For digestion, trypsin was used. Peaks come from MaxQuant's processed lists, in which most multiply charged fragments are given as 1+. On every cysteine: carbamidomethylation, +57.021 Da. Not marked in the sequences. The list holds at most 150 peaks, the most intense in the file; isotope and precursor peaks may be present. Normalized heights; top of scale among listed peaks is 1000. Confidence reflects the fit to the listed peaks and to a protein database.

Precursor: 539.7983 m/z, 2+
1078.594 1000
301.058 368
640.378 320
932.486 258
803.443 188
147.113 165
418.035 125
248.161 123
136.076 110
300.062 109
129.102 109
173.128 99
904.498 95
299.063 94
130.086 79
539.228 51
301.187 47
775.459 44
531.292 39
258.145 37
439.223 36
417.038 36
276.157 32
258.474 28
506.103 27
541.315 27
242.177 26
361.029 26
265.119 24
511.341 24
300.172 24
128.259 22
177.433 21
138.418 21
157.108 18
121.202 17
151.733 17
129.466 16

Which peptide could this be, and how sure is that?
{"RQLIEYEK": "98%"}

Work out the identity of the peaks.
129.102 y1-H2O, 130.086 y1-NH3, 136.076 imm. Y, 147.113 y1, 258.145 y2-H2O, 276.157 y2, 439.223 y3, 511.341 b4, 640.378 b5, 803.443 b6, 932.486 b7, 1078.594 prec

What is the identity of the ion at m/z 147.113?
m/z 147.113 is due to y1, that is, the last residue (K), charge 1+.

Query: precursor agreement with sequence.
+0.2 ppm, based on a calculated m/z of 539.7982.

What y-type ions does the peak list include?
y1, y2 and y3.

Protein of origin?
Protein lava lamp-like (LOC113508037, A0A7E5X0V2, Trichoplusia ni), residues 2568 to 2575.